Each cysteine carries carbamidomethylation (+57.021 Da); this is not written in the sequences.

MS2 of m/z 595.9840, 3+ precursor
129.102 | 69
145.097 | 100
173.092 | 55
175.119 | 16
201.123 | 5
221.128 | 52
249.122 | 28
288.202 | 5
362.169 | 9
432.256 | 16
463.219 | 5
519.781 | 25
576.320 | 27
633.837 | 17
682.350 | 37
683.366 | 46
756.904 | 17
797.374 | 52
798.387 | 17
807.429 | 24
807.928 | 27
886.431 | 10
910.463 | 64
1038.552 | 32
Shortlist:
* TATFVDIKIDSYGISR [99%]
Modifications: none | Formula: C80H128N20O26 | Precursor error: -0.4 ppm | Bond coverage: 11 of 15 | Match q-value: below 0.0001 | Protein: Uncharacterized protein (PP_5643, A0A140FWJ5) | Location: 4-19 | Measured neutral mass: 1784.930 Da | Stretches of unproven order: T1-A2, S11-Y12, G13-S15
Labelled peaks: 145.097 [a2], 173.092 [b2], 175.119 [y1], 201.123 [internal IS], 221.128 [internal TF-CO], 249.122 [internal TF], 362.169 [internal FVD], 432.256 [y4], 463.219 [internal TFVD], 519.781 [y9(2+)], 576.320 [y10(2+)], 633.837 [y11(2+)], 682.350 [y6], 683.366 [y12(2+)], 756.904 [y13(2+)], 797.374 [y7], 807.429 [y14(2+)], 807.928 [y14(2+)+i], 910.463 [y8], 1038.552 [y9]

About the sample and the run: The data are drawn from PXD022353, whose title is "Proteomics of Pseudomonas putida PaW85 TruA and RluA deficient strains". Sampled organism(s): Pseudomonas putida KT2440. Experimental condition: strain: PaW85 (KT2440 isogenic); material: whole cells; genotype: wild type; medium: M9 glucose + casamino acids; time: mid-log phase. For digestion, trypsin was used. Measured on LTQ Orbitrap XL.